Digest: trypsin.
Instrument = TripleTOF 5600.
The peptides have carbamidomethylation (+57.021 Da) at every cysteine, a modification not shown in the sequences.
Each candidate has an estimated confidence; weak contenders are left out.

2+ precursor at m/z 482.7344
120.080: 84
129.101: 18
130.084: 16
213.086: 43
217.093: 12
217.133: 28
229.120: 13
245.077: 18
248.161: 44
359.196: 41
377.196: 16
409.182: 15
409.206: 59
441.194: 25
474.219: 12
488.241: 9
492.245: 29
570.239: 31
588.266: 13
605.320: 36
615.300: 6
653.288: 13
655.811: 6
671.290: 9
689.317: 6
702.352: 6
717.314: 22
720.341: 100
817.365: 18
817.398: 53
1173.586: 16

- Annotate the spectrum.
  Imm-F	120.080
y1-H2O	129.101
y1-NH3	130.084
int. PD	213.086
a2	217.133
int. DL	229.120
int. N[+0.9840]E	245.077
y2	248.161
y3-H2O	359.196
y3	377.196
y7++	409.206
int. PDLN[+0.9840]	441.194
p-NH3++	474.219
y4	492.245
int. PDLN[+0.9840]E	570.239
b5	588.266
y5	605.320
int. PDLN[+0.9840]ET	671.290
a6	689.317
y6-H2O	702.352
b6	717.314
y6	720.341
y7	817.398

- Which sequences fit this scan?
  FPDLN[+0.9840]ETK (99%)

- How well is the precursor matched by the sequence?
  The deviation from the calculated m/z of 482.7347 is -0.7 ppm.

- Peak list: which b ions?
  b5 and b6.

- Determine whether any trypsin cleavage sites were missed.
  None were missed.

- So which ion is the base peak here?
  m/z: 720.341 | Ion: y6 | Description: the last 6 residues (DLNETK), charge 1+